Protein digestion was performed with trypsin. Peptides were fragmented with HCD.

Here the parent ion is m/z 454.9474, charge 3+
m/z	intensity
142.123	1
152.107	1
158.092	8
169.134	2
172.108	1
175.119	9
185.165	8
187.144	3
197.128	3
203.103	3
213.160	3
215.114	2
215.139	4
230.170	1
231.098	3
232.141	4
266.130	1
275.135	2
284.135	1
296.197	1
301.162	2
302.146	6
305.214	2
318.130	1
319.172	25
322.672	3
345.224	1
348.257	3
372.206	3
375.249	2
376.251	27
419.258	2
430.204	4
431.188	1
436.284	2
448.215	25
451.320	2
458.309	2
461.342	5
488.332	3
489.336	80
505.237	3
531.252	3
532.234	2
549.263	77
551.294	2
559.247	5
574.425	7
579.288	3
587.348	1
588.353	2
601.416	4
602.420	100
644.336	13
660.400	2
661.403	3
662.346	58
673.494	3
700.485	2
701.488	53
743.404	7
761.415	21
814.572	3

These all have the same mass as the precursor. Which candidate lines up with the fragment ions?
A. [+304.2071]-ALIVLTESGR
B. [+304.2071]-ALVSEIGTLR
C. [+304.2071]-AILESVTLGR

A = [+304.2071]-ALIVLTESGR.

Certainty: very high
Peak identities:
y1-NH3 158.092
y1 175.119
int IV-CO 185.165
int LT-CO 187.144
int LT-H2O 197.128
int TE-CO 203.103
int IV 213.160
y2-NH3 215.114
int LT 215.139
int TE 231.098
y2 232.141
y5-H2O++ 266.130
y5++ 275.135
y3-H2O 301.162
y3-NH3 302.146
cleaved tag 305.214
int TES 318.130
y3 319.172
y6-H2O++ 322.672
a1 348.257
y7-H2O++ 372.206
b1 376.251
y4-H2O 430.204
y4-NH3 431.188
y4 448.215
a2 461.342
b2 489.336
y5-H2O 531.252
y5-NH3 532.234
y5 549.263
a3 574.425
b3 602.420
y6-H2O 644.336
y6 662.346
a4 673.494
b4 701.488
y7-H2O 743.404
y7 761.415
b5 814.572